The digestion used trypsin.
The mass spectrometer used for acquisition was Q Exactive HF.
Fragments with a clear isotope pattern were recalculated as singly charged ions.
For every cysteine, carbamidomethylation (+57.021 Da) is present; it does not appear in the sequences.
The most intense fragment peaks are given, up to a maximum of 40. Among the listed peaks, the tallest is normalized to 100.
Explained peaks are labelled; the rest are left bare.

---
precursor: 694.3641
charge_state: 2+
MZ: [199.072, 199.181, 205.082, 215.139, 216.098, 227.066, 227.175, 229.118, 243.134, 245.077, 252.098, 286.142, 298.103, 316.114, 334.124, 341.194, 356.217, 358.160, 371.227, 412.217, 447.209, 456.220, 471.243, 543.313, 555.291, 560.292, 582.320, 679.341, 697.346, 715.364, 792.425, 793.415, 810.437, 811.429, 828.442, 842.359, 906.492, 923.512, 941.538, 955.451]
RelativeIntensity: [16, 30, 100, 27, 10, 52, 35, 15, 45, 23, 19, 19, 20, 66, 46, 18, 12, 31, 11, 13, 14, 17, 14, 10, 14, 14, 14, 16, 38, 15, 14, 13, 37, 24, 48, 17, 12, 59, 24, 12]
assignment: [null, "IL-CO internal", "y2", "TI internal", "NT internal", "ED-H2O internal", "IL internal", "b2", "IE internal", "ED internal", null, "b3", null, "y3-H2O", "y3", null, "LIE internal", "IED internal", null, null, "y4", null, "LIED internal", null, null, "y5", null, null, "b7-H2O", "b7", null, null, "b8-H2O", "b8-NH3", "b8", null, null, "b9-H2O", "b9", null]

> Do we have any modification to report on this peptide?
No, there is none to report.

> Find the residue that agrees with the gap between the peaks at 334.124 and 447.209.
Spacing 113.085 -> leucine or isoleucine (L/I), residue mass 113.084.

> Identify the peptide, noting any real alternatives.
- LDGINTTILIEDA - highly likely

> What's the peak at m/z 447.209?
Peak at m/z 447.209, assigned y4: the last 4 residues (IEDA), charge 1+.

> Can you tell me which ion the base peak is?
m/z 205.082 is due to y2, that is, the last 2 residues (DA), charge 1+.